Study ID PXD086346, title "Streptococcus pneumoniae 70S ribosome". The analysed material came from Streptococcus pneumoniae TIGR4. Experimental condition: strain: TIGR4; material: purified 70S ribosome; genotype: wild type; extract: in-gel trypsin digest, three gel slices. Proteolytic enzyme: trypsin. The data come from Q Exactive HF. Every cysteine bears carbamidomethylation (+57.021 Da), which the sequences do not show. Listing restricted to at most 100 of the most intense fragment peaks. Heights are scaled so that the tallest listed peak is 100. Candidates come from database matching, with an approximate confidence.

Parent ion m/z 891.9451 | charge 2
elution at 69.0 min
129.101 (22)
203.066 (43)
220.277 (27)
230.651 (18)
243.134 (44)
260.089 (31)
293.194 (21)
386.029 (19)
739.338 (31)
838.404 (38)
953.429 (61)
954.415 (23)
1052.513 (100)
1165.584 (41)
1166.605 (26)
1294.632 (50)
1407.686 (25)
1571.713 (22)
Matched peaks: 739.338 = b7, 838.404 = b8, 953.429 = b9, 1052.513 = b10, 1165.584 = b11, 1294.632 = b12, 1407.686 = b13, 203.066 = y2-NH3, 260.089 = y3-NH3, 243.134 = internal IE
Peptide call: LSADTHNVDVIELVGNS
Chance of being right: 0.90
Calculated monoisotopic mass: 1781.8796 Da | Precursor error: -2.2 ppm | Matched intensity: 72% | Bond coverage: 7 of 16 | Precursor neutral mass: 1781.876 Da | Residues whose order the peaks leave open: L1-N7, V14-S17